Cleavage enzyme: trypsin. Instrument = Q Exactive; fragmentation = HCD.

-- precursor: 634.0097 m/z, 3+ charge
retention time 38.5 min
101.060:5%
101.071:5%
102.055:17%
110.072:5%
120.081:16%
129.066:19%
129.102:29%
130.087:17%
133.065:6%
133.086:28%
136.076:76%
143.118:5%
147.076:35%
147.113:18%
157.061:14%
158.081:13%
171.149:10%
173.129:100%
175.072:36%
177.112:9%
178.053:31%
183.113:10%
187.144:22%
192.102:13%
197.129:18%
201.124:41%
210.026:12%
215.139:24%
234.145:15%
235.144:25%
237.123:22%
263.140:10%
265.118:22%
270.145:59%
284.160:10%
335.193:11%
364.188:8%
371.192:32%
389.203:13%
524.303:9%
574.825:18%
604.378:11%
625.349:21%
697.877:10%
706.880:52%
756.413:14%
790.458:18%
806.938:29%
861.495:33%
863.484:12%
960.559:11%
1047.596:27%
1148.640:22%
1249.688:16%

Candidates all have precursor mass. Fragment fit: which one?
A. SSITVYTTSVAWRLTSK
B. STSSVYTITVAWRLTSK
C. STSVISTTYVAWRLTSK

SSITVYTTSVAWRLTSK (A).

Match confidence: near certain
What each peak is: {"129.102": "y1-18", "130.087": "y1-17", "136.076": "Y immonium", "147.076": "a2", "147.113": "y1", "157.061": "b2-18", "173.129": "internal-SI-28", "175.072": "b2", "183.113": "internal-SI-18", "187.144": "internal-IT-28", "197.129": "internal-IT-18", "201.124": "internal-SI", "215.139": "internal-IT", "234.145": "y2", "235.144": "internal-VY-28", "237.123": "internal-YT-28", "263.140": "internal-VY", "265.118": "internal-YT", "270.145": "b3-18", "335.193": "y3", "364.188": "internal-TVY", "371.192": "b4-18", "389.203": "b4", "524.303": "y9^2", "574.825": "y10^2", "604.378": "y5", "625.349": "y11^2", "697.877": "y12-18^2", "706.880": "y12^2", "756.413": "y13^2", "790.458": "y6", "806.938": "y14^2", "861.495": "y7", "863.484": "y15^2", "960.559": "y8", "1047.596": "y9", "1148.640": "y10", "1249.688": "y11"}